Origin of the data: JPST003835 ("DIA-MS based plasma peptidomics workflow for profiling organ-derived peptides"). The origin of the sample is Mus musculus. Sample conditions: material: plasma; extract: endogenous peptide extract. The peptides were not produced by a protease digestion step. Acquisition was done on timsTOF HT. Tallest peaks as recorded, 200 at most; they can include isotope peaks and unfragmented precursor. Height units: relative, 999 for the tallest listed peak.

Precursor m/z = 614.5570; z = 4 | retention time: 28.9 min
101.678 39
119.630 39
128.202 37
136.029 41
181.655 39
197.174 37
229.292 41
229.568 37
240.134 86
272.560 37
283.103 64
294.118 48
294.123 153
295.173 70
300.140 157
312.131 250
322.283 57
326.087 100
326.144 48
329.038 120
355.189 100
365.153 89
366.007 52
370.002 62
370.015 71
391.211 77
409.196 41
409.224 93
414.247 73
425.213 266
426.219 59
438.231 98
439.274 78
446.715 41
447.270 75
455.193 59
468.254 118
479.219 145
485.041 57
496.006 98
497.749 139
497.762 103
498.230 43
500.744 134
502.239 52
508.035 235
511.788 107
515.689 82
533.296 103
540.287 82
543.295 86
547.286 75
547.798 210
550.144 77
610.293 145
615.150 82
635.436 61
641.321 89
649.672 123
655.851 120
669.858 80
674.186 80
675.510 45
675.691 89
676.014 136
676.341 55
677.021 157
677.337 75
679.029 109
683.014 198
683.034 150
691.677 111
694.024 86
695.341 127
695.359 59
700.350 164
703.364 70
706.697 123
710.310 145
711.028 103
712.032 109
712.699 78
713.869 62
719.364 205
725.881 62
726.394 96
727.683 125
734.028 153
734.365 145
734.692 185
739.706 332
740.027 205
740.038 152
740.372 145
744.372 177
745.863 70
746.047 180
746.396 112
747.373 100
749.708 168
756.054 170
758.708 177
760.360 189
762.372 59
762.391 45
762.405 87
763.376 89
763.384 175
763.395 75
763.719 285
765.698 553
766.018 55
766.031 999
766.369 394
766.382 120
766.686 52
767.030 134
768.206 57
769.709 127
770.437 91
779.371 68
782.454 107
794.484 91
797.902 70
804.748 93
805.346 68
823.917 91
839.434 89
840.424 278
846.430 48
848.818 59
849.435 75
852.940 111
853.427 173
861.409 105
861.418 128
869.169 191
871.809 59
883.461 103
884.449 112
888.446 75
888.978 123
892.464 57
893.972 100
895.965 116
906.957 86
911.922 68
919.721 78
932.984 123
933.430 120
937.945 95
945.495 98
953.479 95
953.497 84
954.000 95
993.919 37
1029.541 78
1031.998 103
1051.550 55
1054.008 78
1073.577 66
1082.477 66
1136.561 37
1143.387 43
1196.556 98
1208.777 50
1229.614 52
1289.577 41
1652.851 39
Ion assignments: 760.360 -> y7; 861.418 -> y8 +T; 502.239 -> y10++ +AA; 312.131 -> b3 +SSH; 425.213 -> b4 +I; 610.293 -> b6 +AN; 355.189 -> b7++ +V; 497.762 -> b9++ +ER; 547.286 -> b10++ +V; 762.391 -> b14++; 797.902 -> b15++ +A; 683.014 -> b19+++; 712.032 -> b20+++ +S; 294.123 -> b3-H2O; 839.434 -> b16-H2O++; 895.965 -> b17-H2O++; 426.219 -> b4 isotope
Suggested sequence: SSHIANVERVPFDAATLHTSTAM 90%
Modified residues: none | Elemental formula: C105H167N31O35S | Monoisotopic mass: 2454.1962 Da | Mass error: +1.1 ppm | Neutral mass: 2454.199 Da | Residues the ladder does not order: S1-H3, A5-N6, E8-R9, P11-D13, L17-T19, T21-M23